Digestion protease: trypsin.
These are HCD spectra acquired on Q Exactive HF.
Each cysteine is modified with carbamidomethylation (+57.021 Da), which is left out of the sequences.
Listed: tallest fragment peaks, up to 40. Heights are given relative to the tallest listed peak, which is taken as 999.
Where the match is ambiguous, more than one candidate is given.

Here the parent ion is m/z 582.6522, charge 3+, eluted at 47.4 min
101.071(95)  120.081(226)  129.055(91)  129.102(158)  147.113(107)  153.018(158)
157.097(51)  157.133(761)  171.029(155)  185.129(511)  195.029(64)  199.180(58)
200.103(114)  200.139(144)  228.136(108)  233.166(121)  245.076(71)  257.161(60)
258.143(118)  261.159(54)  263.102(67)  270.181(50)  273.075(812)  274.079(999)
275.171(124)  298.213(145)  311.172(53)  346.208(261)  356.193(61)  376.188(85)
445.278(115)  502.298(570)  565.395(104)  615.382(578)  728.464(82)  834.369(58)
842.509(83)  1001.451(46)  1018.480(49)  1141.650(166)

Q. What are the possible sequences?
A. AILFDESQNIIGVAQK - near certain, 99%

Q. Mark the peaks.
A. 157.133 a2, 615.382 y6, 502.298 y5, 185.129 b2, 346.208 y3, 120.081 immonium F, 129.102 y1-H2O, 298.213 b3, 200.139 internal NI-CO, 275.171 y2, 233.166 internal LF-CO, 258.143 y2-NH3, 445.278 b4, 200.103 internal AQ, 228.136 internal NI, 147.113 y1, 101.071 immonium Q, 376.188 internal LFD, 842.509 y8, 728.464 y7, 245.076 internal DE, 263.102 internal FD, 356.193 internal QNI, 257.161 y2-H2O, 261.159 internal LF, 157.097 internal GV, 270.181 internal IGV, 1018.480 b9, 1001.451 b9-NH3

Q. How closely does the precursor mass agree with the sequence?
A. Error in ppm: -0.7 (calculated m/z 582.6526).

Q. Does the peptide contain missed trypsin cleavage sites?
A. No site was missed.

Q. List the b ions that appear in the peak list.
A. b2, b3, b4 and b9.